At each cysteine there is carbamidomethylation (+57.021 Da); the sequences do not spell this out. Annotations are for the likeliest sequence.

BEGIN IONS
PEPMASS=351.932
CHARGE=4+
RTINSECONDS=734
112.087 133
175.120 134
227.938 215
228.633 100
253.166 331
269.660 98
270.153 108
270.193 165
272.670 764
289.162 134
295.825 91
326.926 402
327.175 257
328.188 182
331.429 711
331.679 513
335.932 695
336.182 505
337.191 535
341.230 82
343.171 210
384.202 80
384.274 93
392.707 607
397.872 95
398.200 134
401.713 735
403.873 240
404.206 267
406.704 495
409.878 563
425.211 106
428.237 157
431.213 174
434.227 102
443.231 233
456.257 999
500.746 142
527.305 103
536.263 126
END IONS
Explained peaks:
| m/z | ion |
|---|---|
| 175.120 | y1 +R |
| 289.162 | y2 +N |
| 272.670 | y4²⁺ +VR |
| 337.191 | y5²⁺ +E |
| 401.713 | y6²⁺ +E |
| 431.213 | y10³⁺ |
| 270.193 | b2 +LR |
| 341.230 | b3 +A |
| 456.257 | b4 +D |
| 228.633 | b4²⁺ |
| 428.237 | y3-NH3 |
| 527.305 | y4-NH3 |
| 328.188 | y5-H2O²⁺ |
| 392.707 | y6-H2O²⁺ |
| 253.166 | b2-NH3 |
| 335.932 | precursor-CH4SO⁴⁺ |
| 343.171 | internal RAD |
| 112.087 | imm(R-NH3) |
| 336.182 | precursor-CH4SO⁴⁺ 13C |
ID: LRADM[Oxidation]EEVRNR (confidence 0.99)
Modifications: oxidation on M5; Elemental formula: C55H97N21O20S; Matched intensity: 57%; Bonds covered: 9 of 10; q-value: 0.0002; Protein: Apolipoprotein E (APOE, G5CBM7); Location: 116-126; Taxon: Heterocephalus glaber; Precursor neutral mass: 1403.699 Da; Stretches of unproven order: V8-R9

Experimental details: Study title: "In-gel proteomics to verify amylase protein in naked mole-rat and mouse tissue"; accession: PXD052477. Species listed for the study: Mus musculus and Heterocephalus glaber. Digestion of the proteins employed trypsin. Measured on Orbitrap Exploris 480 (HCD).